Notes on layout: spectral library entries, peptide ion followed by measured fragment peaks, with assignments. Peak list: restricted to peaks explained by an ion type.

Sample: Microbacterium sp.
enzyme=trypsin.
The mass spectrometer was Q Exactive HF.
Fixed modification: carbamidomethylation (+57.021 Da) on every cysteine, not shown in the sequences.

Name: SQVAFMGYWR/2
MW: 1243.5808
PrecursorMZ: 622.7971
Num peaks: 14
120.081 35 immonium F
136.075 22 immonium Y
143.118 19 int. VA-CO
159.092 7 immonium W
171.112 21 int. VA
175.118 28 y1
199.070 11 b2-NH3
216.098 100 b2
315.166 10 b3
581.284 16 y4
712.320 11 y5
859.389 29 y6
930.427 59 y7
1029.498 45 y8
Assignment confidence: firm

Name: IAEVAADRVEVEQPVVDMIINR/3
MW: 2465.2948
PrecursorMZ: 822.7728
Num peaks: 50
169.134 29 int. PV-CO
175.119 10 y1
185.128 48 b2
197.129 19 int. PV
201.088 9 int. AE
201.123 9 int. EV-CO
211.107 3 int. EV-H2O
229.118 12 int. EV
240.098 8 int. EQ-H2O
258.108 7 int. EQ
272.134 4 y2-NH3
289.162 7 y2
296.195 5 int. PVV
300.156 9 int. AEV
314.171 37 b3
325.188 3 int. QPV
357.177 4 int. VEQ
371.192 8 int. AEVA
385.243 5 a4
402.246 11 y3
411.223 9 int. PVVD
413.240 7 b4
484.274 4 b5
515.330 9 y4
528.798 5 y9++
542.265 3 int. PVVDM
583.823 3 y10-H2O++
646.370 35 y5
761.401 36 y6
826.438 4 b8
860.471 46 y7
925.511 5 b9
959.534 14 y8
992.018 3 y17++
992.525 5 y17++ isotope
1019.030 2 y18-NH3++
1026.562 3 a10
1027.542 9 y18++
1039.563 3 y9-NH3
1054.552 26 b10
1056.587 100 y9
1141.595 2 y20++
1153.622 15 b11
1167.623 6 y10-NH3
1254.666 5 a12
1282.666 30 b12
1313.692 3 y11
1314.693 4 y11 isotope
1382.722 8 a13
1410.722 33 b13
Assignment confidence: firm

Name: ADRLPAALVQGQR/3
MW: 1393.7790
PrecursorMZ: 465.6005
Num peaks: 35
101.071 9 immonium Q
112.087 2 immonium R-NH3
141.102 2 int. PA-CO
157.133 5 int. AL-CO
158.092 3 y1-NH3
169.061 2 b2-H2O
169.097 3 int. PA
175.119 27 y1
185.128 5 int. AL
185.164 11 int. LV-CO
186.088 6 int. QG
213.160 3 int. LV
228.135 7 int. VQ
240.136 2 int. PAA
286.152 6 y2-NH3
303.178 3 y2
314.147 2 int. QGQ
325.163 3 b3-H2O
326.145 5 b3-NH3
343.172 12 b3
360.199 52 y3
456.258 7 b4
470.244 12 y4-H2O
471.230 23 y4-NH3
488.257 100 y4
570.302 2 y5-NH3
587.327 55 y5
596.352 7 y11-NH3++
624.347 23 b6
667.388 20 a7
695.384 74 b7
700.408 14 y6
771.452 5 y7
780.474 24 a8
808.468 59 b8
Assignment confidence: firm